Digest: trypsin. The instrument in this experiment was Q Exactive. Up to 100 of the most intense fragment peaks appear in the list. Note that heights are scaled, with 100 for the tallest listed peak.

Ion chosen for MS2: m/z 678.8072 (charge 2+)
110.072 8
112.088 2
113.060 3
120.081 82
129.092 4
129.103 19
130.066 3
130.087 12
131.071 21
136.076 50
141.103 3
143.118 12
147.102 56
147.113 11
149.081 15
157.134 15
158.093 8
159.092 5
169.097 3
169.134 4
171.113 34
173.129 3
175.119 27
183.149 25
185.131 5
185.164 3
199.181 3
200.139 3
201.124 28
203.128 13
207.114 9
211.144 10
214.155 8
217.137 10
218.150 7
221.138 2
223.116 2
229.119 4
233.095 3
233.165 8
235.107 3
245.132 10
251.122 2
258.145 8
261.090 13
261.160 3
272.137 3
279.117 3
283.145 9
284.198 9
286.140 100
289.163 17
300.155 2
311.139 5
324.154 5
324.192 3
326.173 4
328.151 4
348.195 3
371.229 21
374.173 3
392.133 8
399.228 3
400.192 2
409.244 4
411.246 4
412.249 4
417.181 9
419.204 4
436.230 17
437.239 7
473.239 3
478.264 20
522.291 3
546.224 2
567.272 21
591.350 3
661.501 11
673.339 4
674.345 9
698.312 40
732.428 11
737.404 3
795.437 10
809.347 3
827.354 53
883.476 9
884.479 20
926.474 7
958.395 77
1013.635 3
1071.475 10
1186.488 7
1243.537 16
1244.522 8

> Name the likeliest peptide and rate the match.
LGDIMEMMFGGR
ID confidence: 0.99
Runners-up: -

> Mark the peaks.
y1 at 175.12, y3 at 289.16, y4 at 436.23, y5 at 567.27, y6 at 698.31, y7 at 827.35, y8 at 958.40, y9 at 1071.48, y11 at 1243.54, b2 at 171.11, b3 at 286.14, b4 at 399.23, y1-17 at 158.09, y3-17 at 272.14, y4-17 at 419.20, y7-18 at 809.35, a2 at 143.12, a3 at 258.15, a4 at 371.23, internal DI-28 at 201.12, internal IM-28 at 217.14, internal DI at 229.12, internal ME-28 at 233.10, internal IM at 245.13, internal MF-28 at 251.12, internal ME at 261.09, internal MF at 279.12, internal IME at 374.17, internal MEM at 392.13, internal GDIM at 417.18, imm(R-17) at 112.09, imm(F) at 120.08

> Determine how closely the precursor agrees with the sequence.
The calculated m/z equals 678.8091; accordingly, the error equals -2.8 ppm.

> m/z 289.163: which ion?
m/z 289.163 is assigned as y3, that is, the last 3 residues (GGR), charge 1+.